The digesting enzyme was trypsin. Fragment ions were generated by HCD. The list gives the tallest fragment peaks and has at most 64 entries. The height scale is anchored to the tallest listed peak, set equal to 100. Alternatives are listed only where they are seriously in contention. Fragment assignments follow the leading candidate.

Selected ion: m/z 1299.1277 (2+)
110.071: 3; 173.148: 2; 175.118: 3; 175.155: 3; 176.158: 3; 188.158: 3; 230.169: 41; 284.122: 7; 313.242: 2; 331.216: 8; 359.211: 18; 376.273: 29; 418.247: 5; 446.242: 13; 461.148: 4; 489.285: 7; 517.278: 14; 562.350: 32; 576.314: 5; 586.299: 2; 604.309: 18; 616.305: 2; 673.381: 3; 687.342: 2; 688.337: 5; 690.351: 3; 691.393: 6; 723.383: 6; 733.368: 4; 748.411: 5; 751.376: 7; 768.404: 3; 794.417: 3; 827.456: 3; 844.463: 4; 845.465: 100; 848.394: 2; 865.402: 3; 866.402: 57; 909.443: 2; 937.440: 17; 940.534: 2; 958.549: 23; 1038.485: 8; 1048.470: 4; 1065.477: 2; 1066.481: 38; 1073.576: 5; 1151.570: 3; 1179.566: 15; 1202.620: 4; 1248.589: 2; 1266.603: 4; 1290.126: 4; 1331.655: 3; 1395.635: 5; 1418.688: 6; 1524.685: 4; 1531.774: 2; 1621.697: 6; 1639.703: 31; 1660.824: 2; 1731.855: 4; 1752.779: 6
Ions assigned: y1 at 376.27; y2 at 562.35; y3 at 691.39; y4 at 748.41; y5 at 845.47; y6 at 958.55; y7 at 1073.58; y8 at 1202.62; y9 at 1331.66; y10 at 1418.69; y11 at 1531.77; y12 at 1660.82; y13 at 1731.86; b1 at 359.21; b2 at 446.24; b3 at 517.28; b4 at 604.31; b5 at 751.38; b6 at 866.40; b7 at 937.44; b8 at 1066.48; b9 at 1179.57; b10 at 1266.60; b11 at 1395.64; b12 at 1524.69; b13 at 1639.70; b14 at 1752.78; y3-H2O at 673.38; y5-H2O at 827.46; y6-H2O at 940.53; b4-H2O at 586.30; b5-H2O at 733.37; b6-H2O at 848.39; b8-H2O at 1048.47; b10-H2O at 1248.59; b13-H2O at 1621.70; a1 at 331.22; a2 at 418.25; a3 at 489.29; a4 at 576.31; a5 at 723.38; a7 at 909.44; a8 at 1038.49; a9 at 1151.57; precursor-H2O^2 at 1290.13; int PGE at 284.12; int SEED at 461.15; cleaved tag at 230.17
Peptide: (+229.16)-ESASFDAEISEEDIPGEWK(+229.16) (prob. 99%)
Mods: a TMT 6/10/11-plex tag on the N-terminus and a TMT 6/10/11-plex tag on K19 | Mass error: -6.8 ppm | Explained intensity: 93% | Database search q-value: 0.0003 | Neutral mass: 2596.241 Da